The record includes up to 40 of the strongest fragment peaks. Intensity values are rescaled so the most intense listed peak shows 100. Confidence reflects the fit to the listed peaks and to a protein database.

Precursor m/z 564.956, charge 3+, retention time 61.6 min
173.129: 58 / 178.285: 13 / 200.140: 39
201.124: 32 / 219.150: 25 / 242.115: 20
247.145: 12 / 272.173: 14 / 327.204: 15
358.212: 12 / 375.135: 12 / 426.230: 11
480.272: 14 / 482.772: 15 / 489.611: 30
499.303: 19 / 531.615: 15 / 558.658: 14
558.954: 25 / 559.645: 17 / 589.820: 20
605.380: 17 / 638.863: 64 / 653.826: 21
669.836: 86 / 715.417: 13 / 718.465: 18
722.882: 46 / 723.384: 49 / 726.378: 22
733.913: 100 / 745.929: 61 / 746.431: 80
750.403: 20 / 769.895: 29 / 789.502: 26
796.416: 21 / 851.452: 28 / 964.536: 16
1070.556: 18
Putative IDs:
#1 GPSIC[+57.0215]DVLTGGAHGVPR, near certain, 98%
Modified residues: carbamidomethylation on C5
Molecular formula: C71H117N23O23S
Calculated mass: 1691.8413 Da
Ions assigned: y2 at 272.173; y8 at 750.403; y9 at 851.452; y9^2+ at 426.230; y10 at 964.536; y10^2+ at 482.772; y12^2+ at 589.820; y13^2+ at 669.836; y14^2+ at 726.378; y15^2+ at 769.895; b3 at 242.115; parent-H2O^3+ at 558.954; int C[+57.0215]DV at 375.135

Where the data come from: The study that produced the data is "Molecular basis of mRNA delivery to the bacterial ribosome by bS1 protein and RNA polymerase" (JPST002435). The sample material stems from Escherichia coli. Sample details: fraction: peptide SEC fraction 10. Enzyme used for proteolysis: trypsin. Instrument and fragmentation method: Orbitrap Fusion Lumos, HCD.